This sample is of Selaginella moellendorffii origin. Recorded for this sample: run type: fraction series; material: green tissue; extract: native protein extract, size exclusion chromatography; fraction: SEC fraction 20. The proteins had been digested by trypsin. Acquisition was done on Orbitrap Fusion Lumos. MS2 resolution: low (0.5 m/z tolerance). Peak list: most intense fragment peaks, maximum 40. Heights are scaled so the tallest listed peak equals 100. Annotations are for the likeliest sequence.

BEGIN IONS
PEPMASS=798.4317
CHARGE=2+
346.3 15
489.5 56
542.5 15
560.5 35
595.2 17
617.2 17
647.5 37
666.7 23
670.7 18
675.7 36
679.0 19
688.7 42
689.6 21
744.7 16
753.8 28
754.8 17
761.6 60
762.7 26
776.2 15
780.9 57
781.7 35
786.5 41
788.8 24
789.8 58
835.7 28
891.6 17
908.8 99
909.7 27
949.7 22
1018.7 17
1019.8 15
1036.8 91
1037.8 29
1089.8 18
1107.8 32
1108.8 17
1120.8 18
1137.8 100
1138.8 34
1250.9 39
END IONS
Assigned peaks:
- y4, 489.5
- y5 +A, 560.5
- y6 +S, 647.5
- y7 +N, 761.6
- y8 +F, 908.8
- y9 +Q, 1036.8
- y10 +T, 1137.8
- y11 +L, 1250.9
- y12^2 +V, 675.7
- b3 +VFV, 346.3
- b6 +LTQ, 688.7
- b7 +F, 835.7
- b8 +N, 949.7
- b10 +SA, 1107.8
- y8-17, 891.6
- y10-17, 1120.8
- y11-18^2, 617.2
- y12-18^2, 666.7
- b6-18, 670.7
- b10-18, 1089.8
- y5-18 or b5-18, 542.5
- b9-18 or y9-18, 1018.7
- prec-18^2, 789.8
- b6 iso1, 689.6
- y7 iso1, 762.7
- y8 iso1, 909.7
- y9 iso1, 1037.8
- b10 iso1, 1108.8
- y10 iso1, 1138.8
Best match: VFVLTQFNSASLNR - confident
Mods: none | Chemical formula: C72H114N20O21 | Calculated monoisotopic mass: 1594.8467 Da | Mass error: +1.3 ppm | Matched intensity: 79% | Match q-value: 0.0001